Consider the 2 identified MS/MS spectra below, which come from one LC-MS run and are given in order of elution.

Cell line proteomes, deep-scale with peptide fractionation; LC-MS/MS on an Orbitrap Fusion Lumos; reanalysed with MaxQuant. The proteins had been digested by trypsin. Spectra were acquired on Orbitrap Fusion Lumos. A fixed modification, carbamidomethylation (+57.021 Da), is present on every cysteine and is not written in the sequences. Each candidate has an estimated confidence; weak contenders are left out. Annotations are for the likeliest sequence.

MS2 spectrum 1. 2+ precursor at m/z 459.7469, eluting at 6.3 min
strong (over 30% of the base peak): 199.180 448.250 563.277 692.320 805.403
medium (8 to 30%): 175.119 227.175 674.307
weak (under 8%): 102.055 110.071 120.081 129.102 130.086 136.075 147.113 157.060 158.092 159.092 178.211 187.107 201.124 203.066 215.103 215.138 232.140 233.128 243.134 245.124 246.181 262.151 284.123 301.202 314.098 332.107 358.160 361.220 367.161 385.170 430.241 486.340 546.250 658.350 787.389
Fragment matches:
175.119	y1 +R
262.151	y2 +S
361.220	y3 +V
448.250	y4 +S
563.277	y5 +D
692.320	y6 +E
805.403	y7 +L
227.175	b2 +LL
158.092	y1-NH3
245.124	y2-NH3
430.241	y4-H2O
546.250	y5-NH3
674.307	y6-H2O
787.389	y7-H2O
199.180	a2
187.107	int SV
203.066	int DS
215.138	int LE-CO
243.134	int LE
314.098	int EDS-H2O
332.107	int EDS
358.160	int LED
102.055	immonium E
Leading candidate: LLEDSVSR
Confidence: high, 99%

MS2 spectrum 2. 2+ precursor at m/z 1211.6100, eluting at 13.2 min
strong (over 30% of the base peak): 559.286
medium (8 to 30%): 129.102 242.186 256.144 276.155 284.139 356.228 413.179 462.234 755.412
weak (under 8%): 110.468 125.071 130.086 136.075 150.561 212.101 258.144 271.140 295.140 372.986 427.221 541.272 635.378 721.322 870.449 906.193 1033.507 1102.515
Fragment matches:
276.155	y2 +EK
462.234	y3 +W
559.286	y4 +P
755.412	y6 +PV
242.186	b2 +LK
356.228	b3 +N
129.102	y1-H2O
130.086	y1-NH3
258.144	y2-H2O
541.272	y4-H2O
212.101	int NP
256.144	int PW-CO
284.139	int PW
413.179	int PWE
427.221	int PTVE
721.322	int PTVEYM
136.075	immonium Y
Leading candidate: LKNPTVEYMNSIYNPVPWEK
Confidence: fairly high, 90%